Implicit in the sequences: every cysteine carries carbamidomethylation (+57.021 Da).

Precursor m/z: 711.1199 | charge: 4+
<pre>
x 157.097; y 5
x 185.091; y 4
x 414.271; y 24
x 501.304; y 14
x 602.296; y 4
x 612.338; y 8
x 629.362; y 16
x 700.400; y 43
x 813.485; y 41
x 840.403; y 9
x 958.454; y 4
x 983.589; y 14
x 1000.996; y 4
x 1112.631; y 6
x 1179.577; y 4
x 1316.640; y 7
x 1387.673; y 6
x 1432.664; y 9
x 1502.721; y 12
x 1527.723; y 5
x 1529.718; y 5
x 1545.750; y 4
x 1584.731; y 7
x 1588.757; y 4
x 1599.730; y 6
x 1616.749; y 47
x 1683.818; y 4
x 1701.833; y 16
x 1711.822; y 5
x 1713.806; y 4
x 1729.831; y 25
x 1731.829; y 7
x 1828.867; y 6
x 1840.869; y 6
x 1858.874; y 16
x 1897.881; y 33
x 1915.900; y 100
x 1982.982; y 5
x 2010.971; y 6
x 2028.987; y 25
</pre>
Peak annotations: 414.271 [y4]; 501.304 [y5 +S]; 629.362 [y6 +Q]; 700.400 [y7 +A]; 813.485 [y8 +L]; 983.589 [y10 +GI]; 1112.631 [y11 +E]; 185.091 [b2 +SP]; 602.296 [b7]; 840.403 [b9 +HT]; 1179.577 [b12 +PEL]; 1316.640 [b13 +H]; 1387.673 [b14 +A]; 1616.749 [b16 +DN]; 1729.831 [b17 +L]; 1858.874 [b18 +E]; 1915.900 [b19 +G]; 958.454 [b19²⁺]; 2028.987 [b20 +I]; 612.338 [y6-NH3]; 1599.730 [b16-NH3]; 1711.822 [b17-H2O]; 1840.869 [b18-H2O]; 1897.881 [b19-H2O]; 2010.971 [b20-H2O]; 157.097 [a2]; 1588.757 [a16]; 1701.833 [a17]
ID: SPFGGGVHTPELHADNLEGILAQSPGLK (confidence 99%)
Modified residues: none
Bonds covered: 15 of 27
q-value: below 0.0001
Order not shown by the fragments: S1-P2, F3-V7, H8-T9, P10-L12, D15-N16, P25-K28

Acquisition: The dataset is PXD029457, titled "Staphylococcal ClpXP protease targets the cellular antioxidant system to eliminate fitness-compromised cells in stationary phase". The biological material was derived from Staphylococcus aureus. The study asks how Staphylococcus aureus maintains population fitness in stationary phase after growth with excess glucose, proposing that acetate-induced protein damage triggers ClpXP-dependent cell death by degrading antioxidant capacity. Proteomes of a clpP mutant and wild type were compared in stationary phase, with three biological replicates per group. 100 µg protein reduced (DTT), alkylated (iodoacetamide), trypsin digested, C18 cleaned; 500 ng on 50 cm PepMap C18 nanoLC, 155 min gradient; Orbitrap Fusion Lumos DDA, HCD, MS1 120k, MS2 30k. Digestion enzyme: trypsin. Acquired on Orbitrap Fusion Lumos.